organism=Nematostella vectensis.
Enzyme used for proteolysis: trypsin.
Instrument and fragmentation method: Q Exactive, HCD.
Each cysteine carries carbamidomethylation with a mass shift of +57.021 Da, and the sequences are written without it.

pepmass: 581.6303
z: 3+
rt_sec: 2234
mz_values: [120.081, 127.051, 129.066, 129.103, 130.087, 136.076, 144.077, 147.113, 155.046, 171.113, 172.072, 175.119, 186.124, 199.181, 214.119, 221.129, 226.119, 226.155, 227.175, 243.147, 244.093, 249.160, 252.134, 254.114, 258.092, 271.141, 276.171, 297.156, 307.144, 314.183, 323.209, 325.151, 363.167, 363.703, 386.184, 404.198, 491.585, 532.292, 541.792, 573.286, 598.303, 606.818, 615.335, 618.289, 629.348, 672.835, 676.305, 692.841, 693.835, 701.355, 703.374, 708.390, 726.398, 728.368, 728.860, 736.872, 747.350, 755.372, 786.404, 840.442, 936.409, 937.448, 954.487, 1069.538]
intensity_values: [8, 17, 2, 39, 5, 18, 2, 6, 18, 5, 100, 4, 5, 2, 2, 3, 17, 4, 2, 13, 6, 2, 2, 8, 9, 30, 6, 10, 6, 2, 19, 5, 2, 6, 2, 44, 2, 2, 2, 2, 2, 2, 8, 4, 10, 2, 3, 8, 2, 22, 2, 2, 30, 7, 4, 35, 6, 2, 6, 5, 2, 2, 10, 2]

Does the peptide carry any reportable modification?
None.

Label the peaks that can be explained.
147.11 y1 +K; 307.14 y2 +C; 404.20 y3 +P; 532.29 y4 +K; 629.35 y5 +P; 726.40 y6 +P; 363.70 y6 2+; 840.44 y7 +N; 954.49 y8 +N; 541.79 y9 2+ +K; 615.34 y10 2+ +F; 672.84 y11 2+ +D; 701.36 y12 2+ +G; 736.87 y13 2+ +A; 491.59 y13 3+; 786.40 y14 2+ +V; 172.07 b2 +GN; 271.14 b3 +V; 129.10 y1-H2O; 130.09 y1-NH3; 386.18 y3-H2O; 606.82 y10-NH3 2+; 692.84 y12-NH3 2+; 155.05 b2-NH3; 254.11 b3-NH3; 325.15 b4-NH3; 144.08 a2; 243.15 a3; 129.07 internal AG; 171.11 internal VA; 186.12 internal NV-CO; 214.12 internal NV; 226.16 internal PK; 244.09 internal AGD; 258.09 internal PC; 276.17 internal FK; 323.21 internal PPK; 120.08 Imm-F

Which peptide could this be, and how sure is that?
GNVAGDFKNNPPKPCK - 99%